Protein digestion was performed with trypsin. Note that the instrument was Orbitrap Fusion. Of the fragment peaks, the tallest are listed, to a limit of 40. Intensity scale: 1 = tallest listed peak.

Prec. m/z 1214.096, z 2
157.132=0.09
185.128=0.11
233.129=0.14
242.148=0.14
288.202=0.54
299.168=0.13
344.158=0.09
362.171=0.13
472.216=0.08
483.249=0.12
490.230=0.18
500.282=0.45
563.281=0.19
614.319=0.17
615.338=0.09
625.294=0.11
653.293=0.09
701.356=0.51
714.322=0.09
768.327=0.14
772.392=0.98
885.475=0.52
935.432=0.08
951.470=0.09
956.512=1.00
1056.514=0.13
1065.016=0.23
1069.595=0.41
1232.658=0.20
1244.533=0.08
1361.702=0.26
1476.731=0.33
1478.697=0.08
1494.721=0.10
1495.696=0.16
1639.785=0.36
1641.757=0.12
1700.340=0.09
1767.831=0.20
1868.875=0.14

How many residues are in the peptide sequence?
21 amino acid residues.

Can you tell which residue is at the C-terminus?
R, that is, arginine.

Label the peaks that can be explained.
157.132 -> a2 | 185.128 -> b2 | 288.202 -> y2 | 299.168 -> b3 | 344.158 -> int PYT-H2O | 362.171 -> int PYT | 483.249 -> y4-NH3 | 490.230 -> int PYTQ | 500.282 -> y4 | 614.319 -> y5 | 653.293 -> int PYTQY | 701.356 -> y6 | 772.392 -> y7 | 885.475 -> y8 | 956.512 -> y9 | 1065.016 -> y18^2+ | 1069.595 -> y10 | 1232.658 -> y11 | 1361.702 -> y12 | 1476.731 -> y13 | 1639.785 -> y14 | 1767.831 -> y15 | 1868.875 -> y16

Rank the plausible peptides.
ALNPYTQYDEYIALASNPDLR (secure, 99%)

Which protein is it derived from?
Mannitol dehydrogenase domain protein (CLOSTASPAR_06706, C0DBP9, [Clostridium] asparagiforme), residues 85 to 105.